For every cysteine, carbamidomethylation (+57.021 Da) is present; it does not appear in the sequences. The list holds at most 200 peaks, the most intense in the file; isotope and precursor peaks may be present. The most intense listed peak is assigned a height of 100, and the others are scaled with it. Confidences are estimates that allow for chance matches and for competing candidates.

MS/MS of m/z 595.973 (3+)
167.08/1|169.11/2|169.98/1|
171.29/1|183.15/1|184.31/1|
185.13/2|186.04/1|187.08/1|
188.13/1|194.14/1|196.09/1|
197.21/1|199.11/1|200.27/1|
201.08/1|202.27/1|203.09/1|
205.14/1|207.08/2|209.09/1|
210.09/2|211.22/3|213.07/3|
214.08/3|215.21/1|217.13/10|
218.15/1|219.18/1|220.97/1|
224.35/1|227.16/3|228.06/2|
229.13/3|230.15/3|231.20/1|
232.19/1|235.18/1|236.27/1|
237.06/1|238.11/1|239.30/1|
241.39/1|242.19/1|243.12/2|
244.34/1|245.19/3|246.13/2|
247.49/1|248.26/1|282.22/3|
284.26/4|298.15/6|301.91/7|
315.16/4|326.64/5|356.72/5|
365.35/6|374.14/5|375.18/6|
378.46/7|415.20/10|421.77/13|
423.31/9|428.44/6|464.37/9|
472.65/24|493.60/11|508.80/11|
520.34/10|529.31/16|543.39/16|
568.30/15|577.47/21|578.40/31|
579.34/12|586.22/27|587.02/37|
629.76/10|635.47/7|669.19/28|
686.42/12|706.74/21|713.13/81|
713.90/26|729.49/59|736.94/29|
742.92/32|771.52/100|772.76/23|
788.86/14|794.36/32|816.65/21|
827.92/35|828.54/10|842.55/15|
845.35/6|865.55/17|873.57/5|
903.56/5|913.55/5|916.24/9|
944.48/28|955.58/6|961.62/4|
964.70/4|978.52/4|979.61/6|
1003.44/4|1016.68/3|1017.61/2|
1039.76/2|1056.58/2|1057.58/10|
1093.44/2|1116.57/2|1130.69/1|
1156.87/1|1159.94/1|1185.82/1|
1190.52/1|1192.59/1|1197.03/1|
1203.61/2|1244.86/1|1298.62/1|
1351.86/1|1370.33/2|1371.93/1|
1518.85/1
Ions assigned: 415.20 y3 +LFK[Label:13C(6)15N(2)]; 543.39 y4 +Q; 729.49 y5 +W; 365.35 y5^2; 842.55 y6 +I; 421.77 y6^2; 913.55 y7 +A; 873.57 b7; 944.48 b8 +A; 472.65 b8^2; 1057.58 b9 +I; 529.31 b9^2; 686.42 b11^2 +WQ; 742.92 b12^2 +L; 816.65 b13^2 +F; 284.26 y2-18; 520.34 b9-18^2
Peptide call: VNHYETEAIWQLFK[Label:13C(6)15N(2)] - 99%
Modifications: a heavy SILAC label on K14; Chemical formula: C78[13C]6H120N18[15N]2O23; Matched intensity: 26%; Cleavages seen: 7 of 13; Protein: Threonylcarbamoyladenosine tRNA methylthiotransferase MtaB (NWMN_1479, A0A0H3K8E8)

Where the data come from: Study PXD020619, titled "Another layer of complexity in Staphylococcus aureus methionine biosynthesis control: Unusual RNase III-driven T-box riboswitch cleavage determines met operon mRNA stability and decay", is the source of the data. This one is from Staphylococcus aureus subsp. aureus str. Newman. Conditions of this sample: strain: Newman; material: cells; medium: chemically defined medium without methionine; treatment: methionine addition after methionine deprivation; dose: 10 mM methionine. The digestion used trypsin. MS2 resolution: low (0.5 m/z tolerance).